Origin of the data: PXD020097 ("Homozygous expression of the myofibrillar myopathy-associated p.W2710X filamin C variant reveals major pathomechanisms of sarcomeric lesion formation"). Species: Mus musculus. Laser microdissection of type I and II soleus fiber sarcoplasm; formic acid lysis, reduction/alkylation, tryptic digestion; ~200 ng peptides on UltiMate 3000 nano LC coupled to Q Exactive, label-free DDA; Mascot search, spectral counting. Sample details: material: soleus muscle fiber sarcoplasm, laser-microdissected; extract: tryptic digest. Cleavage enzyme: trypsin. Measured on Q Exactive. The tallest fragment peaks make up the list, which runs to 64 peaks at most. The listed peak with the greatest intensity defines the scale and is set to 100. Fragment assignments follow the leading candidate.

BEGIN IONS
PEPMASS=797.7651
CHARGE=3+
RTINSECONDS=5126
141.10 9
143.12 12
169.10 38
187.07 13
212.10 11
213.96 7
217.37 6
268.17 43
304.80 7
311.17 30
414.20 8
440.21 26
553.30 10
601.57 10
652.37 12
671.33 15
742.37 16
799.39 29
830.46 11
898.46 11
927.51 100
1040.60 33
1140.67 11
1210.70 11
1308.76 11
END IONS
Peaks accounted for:
141.10,int PA-CO
143.12,a1
169.10,int PA
187.07,int DA
212.10,int PN
268.17,int PAV
311.17,b3-H2O
414.20,int AIND
440.21,int PNVE
553.30,int PNVEI
652.37,int PNVEIV
671.33,b6
742.37,b7
799.39,b8
830.46,y7
898.46,b9
927.51,y8
1040.60,y9
1210.70,y11
Leading candidate: (cam)-ISAINDAGVGEPAVIPNVEIVEK
Confidence: 40%